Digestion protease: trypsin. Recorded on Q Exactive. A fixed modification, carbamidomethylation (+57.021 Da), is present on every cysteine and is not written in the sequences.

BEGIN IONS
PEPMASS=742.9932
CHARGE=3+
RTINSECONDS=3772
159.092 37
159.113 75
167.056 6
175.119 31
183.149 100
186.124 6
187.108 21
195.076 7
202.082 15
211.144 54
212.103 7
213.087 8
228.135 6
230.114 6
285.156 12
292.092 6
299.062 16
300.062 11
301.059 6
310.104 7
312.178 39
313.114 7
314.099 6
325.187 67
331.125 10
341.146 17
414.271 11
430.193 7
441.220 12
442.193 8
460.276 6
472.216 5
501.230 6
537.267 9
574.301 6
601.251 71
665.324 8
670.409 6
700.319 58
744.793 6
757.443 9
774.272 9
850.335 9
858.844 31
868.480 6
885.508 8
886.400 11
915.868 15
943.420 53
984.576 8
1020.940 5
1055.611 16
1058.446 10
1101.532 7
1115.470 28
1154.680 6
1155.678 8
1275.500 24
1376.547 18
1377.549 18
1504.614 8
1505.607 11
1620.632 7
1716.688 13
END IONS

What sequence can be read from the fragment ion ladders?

Taking the precursor at m/z 742.9932 with its charge of 3+, we get a neutral mass of 2225.958 Da.

y-ion ladder, read starting at the C-terminus, from H2O plus a proton (19.018):
y1 175.119: +156.101 = R
y2 312.178: +137.059 = H
y3 441.220: +129.042 = E
y4 601.251: +160.031 = C(+57.02)
y5 700.319: +99.068 = V
y6 886.400: +186.081 = W
y7 943.420: +57.020 = G
y8 1058.446: +115.026 = D
y9 1115.470: +57.024 = G
y10 1275.500: +160.030 = C(+57.02)
y11 1376.547: +101.047 = T
y12 1504.614: +128.067 = Q
y14 1716.688: +212.074 = a gap that could be D + P
From the last y ion up to MH+: 510.28 = residues left unassigned

Reading, N- to C-terminus: (510.28 Da)(212.074 Da)QTCGDGWVCEHR (unresolved stretches are given as masses).

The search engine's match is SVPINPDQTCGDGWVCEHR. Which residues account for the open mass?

510.28: SVPIN, 510.280 by calculation
212.074: PD, 212.080 by calculation
Whole peptide: calculated 2225.958 Da, measured 2225.958.

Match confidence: almost certain
Fragment annotation: int PI-CO at 183.149; a2 at 159.113; y4 at 601.251; int PIN at 325.187; y5 at 700.319; int PI at 211.144; y7 at 943.420; y2 at 312.178; immonium W at 159.092; y14^2 at 858.844; y1 at 175.119; y9 at 1115.470; y10 at 1275.500; b2 at 187.108; y11 M+1 at 1377.549; y11 at 1376.547; int PDQ at 341.146; y15^2 at 915.868; y14 at 1716.688; y3 at 441.220; y6 at 886.400; y12 M+1 at 1505.607; y8 at 1058.446; int PINPD at 537.267; y14-NH3^2 at 850.335; int PDQT at 442.193; y12 at 1504.614; int PINPDQ at 665.324; int PD at 213.087; int NP at 212.103; int QT at 230.114; int IN at 228.135; y7^2 at 472.216; y17^2 at 1020.940
Probable second peptide in the scan: NSEVAVQSPILAEK, 2+, precursor 742.90. Ions: b2 at 202.082; b3 at 331.125; b4 at 430.193; y4 at 460.276; b5 at 501.230; y6 at 670.409; y7 at 757.443; y8 at 885.508; y9 at 984.576; y10 at 1055.611; y11 at 1154.680